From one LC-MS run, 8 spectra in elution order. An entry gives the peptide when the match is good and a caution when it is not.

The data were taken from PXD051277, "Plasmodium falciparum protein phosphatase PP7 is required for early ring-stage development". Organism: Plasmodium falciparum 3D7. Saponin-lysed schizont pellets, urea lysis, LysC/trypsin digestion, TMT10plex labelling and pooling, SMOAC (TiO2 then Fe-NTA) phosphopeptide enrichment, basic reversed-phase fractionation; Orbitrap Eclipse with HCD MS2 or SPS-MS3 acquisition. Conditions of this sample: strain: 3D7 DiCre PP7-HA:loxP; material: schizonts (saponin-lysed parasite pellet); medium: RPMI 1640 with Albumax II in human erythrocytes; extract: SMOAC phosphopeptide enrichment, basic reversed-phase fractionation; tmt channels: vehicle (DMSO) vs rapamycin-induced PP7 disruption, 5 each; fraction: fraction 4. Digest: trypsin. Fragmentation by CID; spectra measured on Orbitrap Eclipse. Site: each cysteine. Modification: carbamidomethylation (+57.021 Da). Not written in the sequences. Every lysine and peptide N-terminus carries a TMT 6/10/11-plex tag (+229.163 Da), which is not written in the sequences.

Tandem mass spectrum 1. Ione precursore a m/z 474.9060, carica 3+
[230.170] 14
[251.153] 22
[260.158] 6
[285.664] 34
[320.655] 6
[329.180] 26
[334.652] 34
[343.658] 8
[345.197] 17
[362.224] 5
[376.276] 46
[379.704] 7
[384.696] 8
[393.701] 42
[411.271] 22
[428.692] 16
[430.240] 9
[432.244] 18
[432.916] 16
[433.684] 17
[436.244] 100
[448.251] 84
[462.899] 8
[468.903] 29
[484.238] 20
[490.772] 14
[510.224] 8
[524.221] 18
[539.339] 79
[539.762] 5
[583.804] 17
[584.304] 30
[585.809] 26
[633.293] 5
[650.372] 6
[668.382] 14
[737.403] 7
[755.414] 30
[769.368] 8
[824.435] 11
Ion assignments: 376.276 = y1; 539.339 = y2; 668.382 = y3; 755.414 = y4; 539.762 = y6(2+); 345.197 = b1; 251.153 = b2(2+); 334.652 = b3(2+); 524.221 = b6(2+); 650.372 = y3-H2O; 737.403 = y4-H2O; 824.435 = y5-H3PO4; 490.772 = y6-H3PO4(2+); 285.664 = b3-H3PO4(2+); 329.180 = b4-H3PO4(2+); 393.701 = b5-H3PO4(2+); 433.684 = b5-H2O(2+); 468.903 = precursor-H2O(3+); 230.170 = intact tag
Plausible peptides: {"DRS(ph)SEYK": 0.98}
Elemental formula: C52[13C]8H98N13[15N]2O22P
Calculated monoisotopic mass: 1421.6958 Da
Organism: Plasmodium falciparum

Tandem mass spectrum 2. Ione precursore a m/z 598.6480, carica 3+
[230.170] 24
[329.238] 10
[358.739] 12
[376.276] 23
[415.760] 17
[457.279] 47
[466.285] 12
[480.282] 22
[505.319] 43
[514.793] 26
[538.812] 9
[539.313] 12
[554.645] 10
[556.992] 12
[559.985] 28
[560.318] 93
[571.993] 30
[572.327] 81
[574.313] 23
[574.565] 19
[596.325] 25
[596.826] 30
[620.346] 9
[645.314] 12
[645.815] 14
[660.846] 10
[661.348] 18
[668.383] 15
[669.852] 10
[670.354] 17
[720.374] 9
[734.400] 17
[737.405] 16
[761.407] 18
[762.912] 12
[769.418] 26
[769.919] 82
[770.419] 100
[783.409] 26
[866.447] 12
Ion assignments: 376.276 = y1; 505.319 = y2; 668.383 = y3; 358.739 = b2(2+); 415.760 = b3(2+); 480.282 = b4(2+); 645.314 = b6(2+); 737.405 = y4-H3PO4; 866.447 = y5-H3PO4; 514.793 = b5-H3PO4(2+); 596.325 = b6-H3PO4(2+); 660.846 = b7-H3PO4(2+); 230.170 = intact tag; 596.826 = b6-H3PO4(2+) isotope; 645.815 = b6(2+) isotope
Plausible peptides: {"KENES(ph)YEK": 0.55, "KNET(ph)YDEK": 0.45}

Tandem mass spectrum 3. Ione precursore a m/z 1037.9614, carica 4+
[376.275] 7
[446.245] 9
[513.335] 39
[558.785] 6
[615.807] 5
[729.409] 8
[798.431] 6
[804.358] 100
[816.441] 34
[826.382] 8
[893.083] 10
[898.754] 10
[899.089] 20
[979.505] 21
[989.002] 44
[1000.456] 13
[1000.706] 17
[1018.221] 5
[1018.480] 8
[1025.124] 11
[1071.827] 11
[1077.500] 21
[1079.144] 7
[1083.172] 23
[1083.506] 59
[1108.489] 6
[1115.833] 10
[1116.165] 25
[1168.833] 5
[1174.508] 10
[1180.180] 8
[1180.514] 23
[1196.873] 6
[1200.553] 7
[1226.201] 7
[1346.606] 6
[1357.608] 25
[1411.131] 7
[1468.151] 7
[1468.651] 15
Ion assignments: 376.275 = y1; 513.335 = y2; 729.409 = y4; 816.441 = y5; 979.505 = y6; 558.785 = y7(2+); 615.807 = y8(2+); 826.382 = y11(2+); 1115.833 = y25(3+); 446.245 = b2; 804.358 = b5; 1357.608 = b10; 798.431 = y5-H2O; 1083.506 = b17-H2O(2+); 1200.553 = b19-H3PO4(2+); 1346.606 = b21-H3PO4(2+); 1411.131 = b22-H3PO4(2+); 1468.151 = b23-H3PO4(2+); 1116.165 = y25(3+) isotope; 1468.651 = b23-H3PO4(2+) isotope
Plausible peptides: {"TDENDPINNDNLNNTRNFS(ph)YEENHYSTDHK": 0.60, "TDENDPINNDNLNNT(ph)RNFSYEENHYSTDHK": 0.30}
Organism: Plasmodium falciparum

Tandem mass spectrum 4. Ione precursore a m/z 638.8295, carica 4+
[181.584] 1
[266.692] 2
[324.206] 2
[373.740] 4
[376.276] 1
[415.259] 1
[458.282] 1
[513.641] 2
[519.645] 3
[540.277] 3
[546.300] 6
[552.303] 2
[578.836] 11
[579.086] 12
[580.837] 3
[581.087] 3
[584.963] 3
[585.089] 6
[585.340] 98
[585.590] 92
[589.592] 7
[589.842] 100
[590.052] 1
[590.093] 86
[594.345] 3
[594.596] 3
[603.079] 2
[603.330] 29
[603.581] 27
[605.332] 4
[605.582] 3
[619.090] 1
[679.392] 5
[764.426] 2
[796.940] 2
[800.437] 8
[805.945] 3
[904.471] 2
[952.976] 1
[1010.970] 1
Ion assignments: 376.276 = y1; 266.692 = y2(2+); 324.206 = y3(2+); 373.740 = y4(2+); 584.963 = y10(3+); 458.282 = b2; 800.437 = b5; 679.392 = b8(2+); 1010.970 = b13(2+); 415.259 = y5-H3PO4(2+); 764.426 = b10-H3PO4(2+); 904.471 = b12-H3PO4(2+)
Plausible peptides: {"LDNIDAKETS(ph)T(ph)VDRK": 0.70, "LDNIDAKET(ph)ST(ph)VDRK": 0.15}
Organism: Plasmodium falciparum

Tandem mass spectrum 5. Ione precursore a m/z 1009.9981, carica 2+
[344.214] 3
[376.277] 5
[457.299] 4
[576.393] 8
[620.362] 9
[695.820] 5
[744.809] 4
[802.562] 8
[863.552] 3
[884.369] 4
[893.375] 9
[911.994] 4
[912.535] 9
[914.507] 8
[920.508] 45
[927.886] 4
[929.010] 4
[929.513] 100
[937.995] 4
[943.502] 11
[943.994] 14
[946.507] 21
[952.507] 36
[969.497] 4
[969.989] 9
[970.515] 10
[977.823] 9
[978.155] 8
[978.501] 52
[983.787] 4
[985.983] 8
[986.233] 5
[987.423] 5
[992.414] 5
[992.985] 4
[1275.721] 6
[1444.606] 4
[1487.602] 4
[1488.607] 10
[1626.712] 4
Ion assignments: 376.277 = y1; 576.393 = y3; 802.562 = y5; 344.214 = b1; 1626.712 = b12-NH3
Plausible peptides: {"NM(ox)S(ph)SNENDIISLK": 0.45, "NM(ox)SS(ph)NENDIISLK": 0.40}
Organism: Plasmodium falciparum

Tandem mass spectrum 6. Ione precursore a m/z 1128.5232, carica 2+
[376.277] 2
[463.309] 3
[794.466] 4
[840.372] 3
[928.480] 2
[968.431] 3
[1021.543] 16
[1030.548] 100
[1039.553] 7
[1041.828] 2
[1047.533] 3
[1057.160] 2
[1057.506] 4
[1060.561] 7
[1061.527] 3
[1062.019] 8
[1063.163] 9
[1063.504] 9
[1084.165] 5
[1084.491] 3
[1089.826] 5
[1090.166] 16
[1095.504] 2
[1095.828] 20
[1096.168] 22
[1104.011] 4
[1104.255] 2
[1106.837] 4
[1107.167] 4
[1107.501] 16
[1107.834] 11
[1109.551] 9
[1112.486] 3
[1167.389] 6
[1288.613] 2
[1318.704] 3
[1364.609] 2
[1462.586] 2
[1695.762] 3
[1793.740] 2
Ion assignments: 376.277 = y1; 463.309 = y2; 794.466 = y5; 1288.613 = y9; 840.372 = b5; 968.431 = b6; 1462.586 = b10; 1793.740 = b13; 1318.704 = y10-H3PO4; 1364.609 = b10-H3PO4; 1695.762 = b13-H3PO4
Plausible peptides: {"S(ph)SENIQS(ph)NNVSMISK": 0.55, "SS(ph)ENIQS(ph)NNVSMISK": 0.35}
Organism: Plasmodium falciparum

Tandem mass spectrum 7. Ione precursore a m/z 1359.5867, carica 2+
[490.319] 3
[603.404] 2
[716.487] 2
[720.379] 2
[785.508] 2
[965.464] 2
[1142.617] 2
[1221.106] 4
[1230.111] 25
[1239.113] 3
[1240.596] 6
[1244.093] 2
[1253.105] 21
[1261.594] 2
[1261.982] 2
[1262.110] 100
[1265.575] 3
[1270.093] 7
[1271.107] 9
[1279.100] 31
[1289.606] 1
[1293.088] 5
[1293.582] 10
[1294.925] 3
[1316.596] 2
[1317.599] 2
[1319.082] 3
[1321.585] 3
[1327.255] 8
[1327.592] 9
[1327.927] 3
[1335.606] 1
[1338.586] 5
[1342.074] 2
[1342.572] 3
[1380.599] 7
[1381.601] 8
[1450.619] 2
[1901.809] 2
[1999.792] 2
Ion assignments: 490.319 = y2; 603.404 = y3; 716.487 = y4; 1338.586 = y8; 720.379 = b4; 965.464 = b6; 1265.575 = b9; 1380.599 = b10; 785.508 = y5-H3PO4; 1240.596 = y8-H3PO4; 1316.596 = b10-CH4SO; 1327.592 = precursor-CH4SO(2+); 1317.599 = b10-CH4SO isotope; 1381.601 = b10 isotope
Plausible peptides: {"TM(ox)LEMNGNEDS(ph)CQS(ph)IINK": 0.85}
Elemental formula: C98[13C]8H180N26[15N]2O44P2S3
Calculated monoisotopic mass: 2717.1555 Da
Organism: Plasmodium falciparum

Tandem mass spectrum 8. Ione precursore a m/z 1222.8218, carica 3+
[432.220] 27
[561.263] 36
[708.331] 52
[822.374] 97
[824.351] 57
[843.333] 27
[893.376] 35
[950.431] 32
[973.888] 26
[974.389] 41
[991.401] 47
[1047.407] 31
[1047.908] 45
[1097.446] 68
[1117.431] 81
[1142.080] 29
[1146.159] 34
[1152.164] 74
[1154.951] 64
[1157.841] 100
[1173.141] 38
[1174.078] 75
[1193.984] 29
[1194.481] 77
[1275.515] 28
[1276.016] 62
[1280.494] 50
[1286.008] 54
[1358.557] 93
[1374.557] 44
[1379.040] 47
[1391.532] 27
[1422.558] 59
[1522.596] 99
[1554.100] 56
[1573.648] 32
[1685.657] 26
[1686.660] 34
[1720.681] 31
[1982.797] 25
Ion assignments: 432.220 = y3; 561.263 = y4; 708.331 = y5; 822.374 = y6; 950.431 = y8; 1117.431 = y9; 1280.494 = y10; 1522.596 = y12; 1685.657 = y13; 843.333 = y13(2+); 973.888 = y15(2+); 1047.407 = y16(2+); 1154.951 = y18(2+); 824.351 = b5; 1097.446 = b8; 1358.557 = b10; 1573.648 = b12; 1720.681 = b13; 1391.532 = y11-NH3; 893.376 = b6-H2O; 974.389 = y15(2+) isotope; 1047.908 = y16(2+) isotope; 1686.660 = y13 isotope
Plausible peptides: {"S(ph)QNNASGENFSQM(ox)NFYNQYS(ph)GANFEQER": 0.65, "S(ph)QNNASGENFSQM(ox)NFYNQY(ph)SGANFEQER": 0.30}
Organism: Plasmodium falciparum